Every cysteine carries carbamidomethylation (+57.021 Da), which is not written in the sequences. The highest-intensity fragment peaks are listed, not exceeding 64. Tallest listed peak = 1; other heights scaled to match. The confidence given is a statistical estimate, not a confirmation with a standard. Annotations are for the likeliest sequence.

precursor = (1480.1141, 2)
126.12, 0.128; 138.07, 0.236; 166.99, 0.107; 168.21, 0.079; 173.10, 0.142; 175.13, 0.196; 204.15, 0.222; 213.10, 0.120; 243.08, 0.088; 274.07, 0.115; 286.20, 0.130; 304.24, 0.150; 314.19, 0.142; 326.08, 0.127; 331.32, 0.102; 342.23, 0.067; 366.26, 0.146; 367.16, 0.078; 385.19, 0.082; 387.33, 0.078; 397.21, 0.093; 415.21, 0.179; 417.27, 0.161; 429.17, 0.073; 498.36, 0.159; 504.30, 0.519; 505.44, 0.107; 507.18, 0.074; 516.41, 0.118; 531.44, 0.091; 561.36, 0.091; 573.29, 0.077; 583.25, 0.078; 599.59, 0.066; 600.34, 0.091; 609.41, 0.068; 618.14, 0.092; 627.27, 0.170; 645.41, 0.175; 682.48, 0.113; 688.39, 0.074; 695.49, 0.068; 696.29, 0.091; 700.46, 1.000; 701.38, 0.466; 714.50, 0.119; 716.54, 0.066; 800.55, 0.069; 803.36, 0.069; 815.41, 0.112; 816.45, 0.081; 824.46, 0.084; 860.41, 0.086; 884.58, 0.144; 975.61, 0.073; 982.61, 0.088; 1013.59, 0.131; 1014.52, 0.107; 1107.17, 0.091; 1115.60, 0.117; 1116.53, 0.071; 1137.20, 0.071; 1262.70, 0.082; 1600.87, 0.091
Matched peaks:
175.13 y1
304.24 y2
417.27 y3
504.30 y4
700.46 y6
815.41 y7
982.61 y8
173.10 b2
286.20 b3
415.21 b4
516.41 b5
645.41 b6
860.41 b8
975.61 b9
1262.70 b12
682.48 y6-H2O
884.58 y8-H3PO4
1013.59 y9-H3PO4
800.55 y15-H3PO4^2
397.21 b4-H2O
498.36 b5-H2O
627.27 b6-H2O
1115.60 b11-H2O
387.33 a4
505.44 y4 13C
701.38 y6 13C
1014.52 y9-H3PO4 13C
Best hit: TALETESQDSAEPSGSEEES(+79.97)DPVSLER (strong, 95%)
Mods: phosphorylation on S20 | Elemental formula: C115H184N31O58P | Theoretical neutral mass: 2958.2139 Da | Error: -0.1 ppm | Explained intensity: 58% | Bond coverage: 15 of 26 | Taxon: Homo sapiens | Residues whose order the peaks leave open: T1-A2, S7-Q8, S10-E12, P13-E19, P22-V23

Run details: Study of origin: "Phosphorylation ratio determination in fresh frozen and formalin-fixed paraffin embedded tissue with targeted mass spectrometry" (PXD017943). The sample originates from Homo sapiens. Sample conditions: material: fresh frozen brain tissue; clinical group: glioblastoma multiforme. Measured on Orbitrap Fusion Lumos. Low-resolution MS/MS; allow 0.5 m/z on fragment masses.